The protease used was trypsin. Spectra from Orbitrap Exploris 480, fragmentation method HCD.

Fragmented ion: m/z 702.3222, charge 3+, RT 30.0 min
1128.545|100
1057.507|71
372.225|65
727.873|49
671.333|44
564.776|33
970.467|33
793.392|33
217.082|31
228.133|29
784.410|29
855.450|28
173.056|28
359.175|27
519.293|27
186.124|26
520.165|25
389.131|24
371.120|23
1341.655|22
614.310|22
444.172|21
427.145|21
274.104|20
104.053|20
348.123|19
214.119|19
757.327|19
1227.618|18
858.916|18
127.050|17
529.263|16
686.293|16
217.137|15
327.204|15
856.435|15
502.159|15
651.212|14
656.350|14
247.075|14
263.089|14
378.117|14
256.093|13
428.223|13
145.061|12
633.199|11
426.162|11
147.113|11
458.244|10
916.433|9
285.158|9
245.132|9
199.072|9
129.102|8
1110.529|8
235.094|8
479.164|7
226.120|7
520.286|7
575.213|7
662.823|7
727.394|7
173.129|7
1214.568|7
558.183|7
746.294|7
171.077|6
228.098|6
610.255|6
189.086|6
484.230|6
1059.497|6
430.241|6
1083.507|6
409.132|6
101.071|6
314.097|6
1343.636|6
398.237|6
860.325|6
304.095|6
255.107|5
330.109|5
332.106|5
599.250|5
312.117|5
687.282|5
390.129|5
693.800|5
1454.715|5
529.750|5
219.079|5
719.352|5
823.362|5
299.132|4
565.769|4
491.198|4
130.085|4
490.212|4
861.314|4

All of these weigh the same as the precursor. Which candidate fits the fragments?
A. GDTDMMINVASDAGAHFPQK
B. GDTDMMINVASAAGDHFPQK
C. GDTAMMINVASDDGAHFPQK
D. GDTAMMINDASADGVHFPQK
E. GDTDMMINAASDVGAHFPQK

Answer: A
Matches (b and y ions) = 25 for A, 23 for B, 9 for C, 7 for D and 20 for E.

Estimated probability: 0.99
Ion assignments: Q immonium at 101.071 | M immonium at 104.053 | y(1)-H2O at 129.102 | y(1)-NH3 at 130.085 | a(2) at 145.061 | y(1) at 147.113 | b(2) at 173.056 | internal NV-CO at 186.124 | internal DT-CO at 189.086 | internal DT-H2O at 199.072 | internal NV at 214.119 | internal DT at 217.082 | internal MI-CO at 217.137 | internal DM-CO at 219.079 | internal PQ at 226.120 | internal IN at 228.133 | internal MM-CO at 235.094 | internal MI at 245.132 | internal DM at 247.075 | b(3)-H2O at 256.093 | internal MM at 263.089 | b(3) at 274.104 | internal NVA at 285.158 | internal INV at 327.204 | internal TDM at 348.123 | internal MIN at 359.175 | b(4)-H2O at 371.120 | y(3) at 372.225 | internal DMM at 378.117 | b(4) at 389.131 | y(8)++ at 428.223 | internal MINV at 458.244 | internal TDMM at 479.164 | internal MMIN at 490.212 | internal DMMI at 491.198 | b(5)-H2O at 502.159 | y(4) at 519.293 | y(10)++ at 529.263 | y(11)++ at 564.776 | y(12)++ at 614.310 | b(6)-H2O at 633.199 | b(6) at 651.212 | y(5) at 656.350 | y(13)-NH3++ at 662.823 | y(13)++ at 671.333 | y(6) at 727.394 | y(14)++ at 727.873 | b(7)-H2O at 746.294 | y(7) at 784.410 | y(15)++ at 793.392 | y(8) at 855.450 | y(16)++ at 858.916 | b(8)-H2O at 860.325 | b(8)-NH3 at 861.314 | y(17)++ at 916.433 | y(9) at 970.467 | y(10) at 1057.507 | y(11)-H2O at 1110.529 | y(11) at 1128.545 | y(12) at 1227.618 | y(13) at 1341.655